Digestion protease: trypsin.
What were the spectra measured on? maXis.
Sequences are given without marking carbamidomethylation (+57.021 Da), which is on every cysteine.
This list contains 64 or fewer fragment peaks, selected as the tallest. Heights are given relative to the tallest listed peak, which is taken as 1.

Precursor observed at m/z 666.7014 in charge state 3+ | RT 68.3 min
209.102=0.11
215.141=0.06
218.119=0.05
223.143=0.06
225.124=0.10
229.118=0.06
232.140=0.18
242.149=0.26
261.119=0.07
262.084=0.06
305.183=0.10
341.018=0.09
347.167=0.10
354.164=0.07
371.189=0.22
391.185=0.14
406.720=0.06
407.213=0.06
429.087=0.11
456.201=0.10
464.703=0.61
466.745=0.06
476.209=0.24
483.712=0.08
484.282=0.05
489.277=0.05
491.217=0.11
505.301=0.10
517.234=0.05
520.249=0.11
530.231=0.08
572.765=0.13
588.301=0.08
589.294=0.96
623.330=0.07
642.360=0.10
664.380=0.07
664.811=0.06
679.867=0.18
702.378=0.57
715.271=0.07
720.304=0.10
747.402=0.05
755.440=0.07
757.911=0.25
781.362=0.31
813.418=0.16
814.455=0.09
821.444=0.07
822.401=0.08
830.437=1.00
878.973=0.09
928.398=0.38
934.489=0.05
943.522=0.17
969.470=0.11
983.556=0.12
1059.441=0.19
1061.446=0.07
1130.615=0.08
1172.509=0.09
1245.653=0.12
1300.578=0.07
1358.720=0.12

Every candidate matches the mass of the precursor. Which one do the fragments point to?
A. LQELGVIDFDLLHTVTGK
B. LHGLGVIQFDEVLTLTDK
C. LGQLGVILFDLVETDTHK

Choice A (LQELGVIDFDLLHTVTGK).

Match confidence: 0.99
Peaks accounted for: b2-17 = 225.12, b2 = 242.15, y3 = 305.18, b3-17 = 354.16, b3 = 371.19, b4 = 484.28, y5 = 505.30, y11^2+ = 623.33, y6 = 642.36, y12^2+ = 679.87, b13^2+ = 747.40, y7 = 755.44, y14^2+ = 757.91, y15^2+ = 814.46, y16^2+ = 878.97, y17-17^2+ = 934.49, y9 = 983.56, y10 = 1130.62, y11 = 1245.65, y12 = 1358.72